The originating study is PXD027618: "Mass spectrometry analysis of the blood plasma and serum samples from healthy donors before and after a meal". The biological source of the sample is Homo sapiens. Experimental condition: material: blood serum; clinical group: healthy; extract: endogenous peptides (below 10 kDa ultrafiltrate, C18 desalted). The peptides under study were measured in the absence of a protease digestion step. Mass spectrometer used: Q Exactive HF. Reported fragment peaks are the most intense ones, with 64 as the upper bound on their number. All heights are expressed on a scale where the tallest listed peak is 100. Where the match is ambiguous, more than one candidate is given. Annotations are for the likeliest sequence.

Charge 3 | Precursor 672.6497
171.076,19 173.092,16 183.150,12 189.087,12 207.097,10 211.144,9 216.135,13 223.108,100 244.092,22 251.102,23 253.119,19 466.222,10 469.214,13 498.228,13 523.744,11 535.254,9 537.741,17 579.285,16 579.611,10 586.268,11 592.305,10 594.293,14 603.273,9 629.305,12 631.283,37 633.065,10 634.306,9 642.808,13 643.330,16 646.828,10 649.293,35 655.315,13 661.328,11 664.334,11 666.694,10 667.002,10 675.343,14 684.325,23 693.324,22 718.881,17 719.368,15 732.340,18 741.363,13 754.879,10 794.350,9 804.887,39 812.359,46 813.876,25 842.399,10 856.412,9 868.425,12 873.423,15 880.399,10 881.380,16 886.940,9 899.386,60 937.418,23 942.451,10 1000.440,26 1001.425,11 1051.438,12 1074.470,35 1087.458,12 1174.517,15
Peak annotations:
- y2, 253.119
- y6, 631.283
- y7, 732.340
- y9, 942.451
- y16(2+), 886.940
- b2, 244.092
- b8, 937.418
- b8(2+), 469.214
- b9, 1074.470
- b9(2+), 537.741
- b10(2+), 586.268
- b11(2+), 642.808
- b12(2+), 693.324
- b15(2+), 813.876
- b11-NH3(2+), 634.306
- b12-H2O(2+), 684.325
- b15-H2O(2+), 804.887
- b16-H2O(2+), 873.423
Best hit: DQLDHRGDHPLTPGSHYA
Match probability: 0.90
Mods: none; Formula: C86H126N28O29; Theoretical neutral mass: 2014.9246 Da; Precursor mass error: +1.3 ppm; Intensity explained: 32%; Bond coverage: 8 of 17; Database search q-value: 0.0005; Protein's organism: Homo sapiens
Another precursor seems to contribute: SYSKQFTSSTSYNRGDST, 3+, precursor 672.64. Ions: y2 207.097, b2 251.102, b5 594.293, y6 649.293, b6 741.363, y7 812.359, y8 899.386, y9 1000.440